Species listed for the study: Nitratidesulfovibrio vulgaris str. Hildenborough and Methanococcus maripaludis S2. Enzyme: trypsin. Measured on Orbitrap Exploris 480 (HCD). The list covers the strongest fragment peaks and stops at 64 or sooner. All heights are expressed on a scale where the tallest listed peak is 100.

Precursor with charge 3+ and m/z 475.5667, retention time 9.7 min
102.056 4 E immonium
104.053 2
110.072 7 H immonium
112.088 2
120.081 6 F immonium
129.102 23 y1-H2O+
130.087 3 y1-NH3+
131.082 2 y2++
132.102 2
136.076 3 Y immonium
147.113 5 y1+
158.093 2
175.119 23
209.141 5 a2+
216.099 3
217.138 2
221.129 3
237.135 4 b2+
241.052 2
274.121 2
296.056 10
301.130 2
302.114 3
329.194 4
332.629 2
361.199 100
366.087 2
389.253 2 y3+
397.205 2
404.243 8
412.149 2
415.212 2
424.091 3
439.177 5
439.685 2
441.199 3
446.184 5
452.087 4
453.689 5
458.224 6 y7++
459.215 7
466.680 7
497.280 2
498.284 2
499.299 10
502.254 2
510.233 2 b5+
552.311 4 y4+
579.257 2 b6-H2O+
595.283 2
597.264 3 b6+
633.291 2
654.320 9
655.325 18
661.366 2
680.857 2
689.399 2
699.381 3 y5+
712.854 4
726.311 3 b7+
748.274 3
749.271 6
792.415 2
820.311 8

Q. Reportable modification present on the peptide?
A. No.

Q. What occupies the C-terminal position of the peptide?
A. K (lysine).

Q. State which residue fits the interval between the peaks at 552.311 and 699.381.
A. The distance between the peaks is 147.070, which fits the residue mass of phenylalanine (F), 147.068.

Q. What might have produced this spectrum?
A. HVSEGSEFYKNK 99%

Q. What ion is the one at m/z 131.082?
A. You are looking at y2++ at m/z 131.082, which corresponds to the last 2 residues (NK), charge 2+.

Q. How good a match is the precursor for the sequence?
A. Calculated m/z: 475.5650; error: +3.6 ppm.